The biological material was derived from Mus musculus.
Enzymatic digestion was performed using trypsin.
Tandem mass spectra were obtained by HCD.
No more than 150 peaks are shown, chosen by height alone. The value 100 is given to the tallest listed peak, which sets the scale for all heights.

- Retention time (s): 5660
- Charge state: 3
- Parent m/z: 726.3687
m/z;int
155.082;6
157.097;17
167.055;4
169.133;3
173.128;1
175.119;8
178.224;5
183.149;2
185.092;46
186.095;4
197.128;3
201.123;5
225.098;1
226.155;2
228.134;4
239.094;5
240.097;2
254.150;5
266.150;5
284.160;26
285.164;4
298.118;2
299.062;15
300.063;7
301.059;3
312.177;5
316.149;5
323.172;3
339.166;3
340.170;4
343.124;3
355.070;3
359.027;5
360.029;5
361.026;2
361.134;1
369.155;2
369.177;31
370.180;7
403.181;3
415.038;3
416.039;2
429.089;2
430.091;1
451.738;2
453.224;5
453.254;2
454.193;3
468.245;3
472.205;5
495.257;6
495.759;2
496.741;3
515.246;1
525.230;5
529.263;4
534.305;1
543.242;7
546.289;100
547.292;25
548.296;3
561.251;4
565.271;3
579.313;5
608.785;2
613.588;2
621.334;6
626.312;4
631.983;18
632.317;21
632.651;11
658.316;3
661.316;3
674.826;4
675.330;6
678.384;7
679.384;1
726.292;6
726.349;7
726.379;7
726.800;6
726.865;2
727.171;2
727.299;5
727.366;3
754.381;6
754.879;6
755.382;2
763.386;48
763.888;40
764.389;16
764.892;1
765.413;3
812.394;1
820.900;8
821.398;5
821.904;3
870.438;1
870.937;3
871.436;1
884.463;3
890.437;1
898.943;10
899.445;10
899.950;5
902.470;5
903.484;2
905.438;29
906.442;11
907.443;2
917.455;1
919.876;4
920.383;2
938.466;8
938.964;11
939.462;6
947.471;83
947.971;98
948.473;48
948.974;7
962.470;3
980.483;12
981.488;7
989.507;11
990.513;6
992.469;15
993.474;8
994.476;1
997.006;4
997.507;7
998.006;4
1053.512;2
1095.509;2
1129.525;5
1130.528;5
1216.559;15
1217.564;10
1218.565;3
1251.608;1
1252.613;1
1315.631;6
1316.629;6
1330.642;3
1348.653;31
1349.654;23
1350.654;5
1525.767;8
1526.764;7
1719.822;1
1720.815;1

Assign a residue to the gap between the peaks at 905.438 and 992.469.
Delta = 87.031; match: serine (S) (residue mass 87.032).

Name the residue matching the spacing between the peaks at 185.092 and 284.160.
Measured gap 99.068 versus residue mass 99.068: a match to valine (V).

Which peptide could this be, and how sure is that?
SPVPGVDPIVSHSPFDPHHR
Reliability: 0.99

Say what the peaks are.
155.082  PG internal
157.097  a2
169.133  PV-CO internal
175.119  y1
185.092  b2
186.095  b2 M+1
197.128  PV internal
225.098  SH internal
254.150  VPG internal
266.150  b3-H2O
284.160  b3
285.164  b3 M+1
312.177  y2
369.177  PGVD internal
370.180  PGVD internal M+1
453.224  y7++
496.741  y8++
529.263  y4-NH3
534.305  PIVSH internal
546.289  y4
547.292  y4 M+1
548.296  y4 M+2
565.271  y9++
579.313  PGVDPI internal
608.785  y10++
621.334  PIVSHS internal
631.983  y17+++
632.317  y17+++ M+1
632.651  y17+++ M+2
658.316  y11++
661.316  y5
754.381  y13-H2O++
754.879  y13-H2O++ M+1
755.382  y13-H2O++ M+2
763.386  y13++
763.888  y13++ M+1
764.389  y13++ M+2
764.892  y13++ M+3
812.394  y14-NH3++
820.900  y14++
821.398  y14++ M+1
821.904  y14++ M+2
870.438  y15++
890.437  y16-NH3++
898.943  y16++
899.445  y16++ M+1
899.950  y16++ M+2
905.438  y7
906.442  y7 M+1
907.443  y7 M+2
938.466  y17-H2O++
938.964  y17-NH3++
939.462  y17-NH3++ M+1
947.471  y17++
947.971  y17++ M+1
948.473  y17++ M+2
948.974  y17++ M+3
992.469  y8
993.474  y8 M+1
994.476  y8 M+2
997.006  y18++
997.507  y18++ M+1
998.006  y18++ M+2
1129.525  y9
1130.528  y9 M+1
1216.559  y10
1217.564  y10 M+1
1218.565  y10 M+2
1315.631  y11
1316.629  y11 M+1
1525.767  y13
1526.764  y13 M+1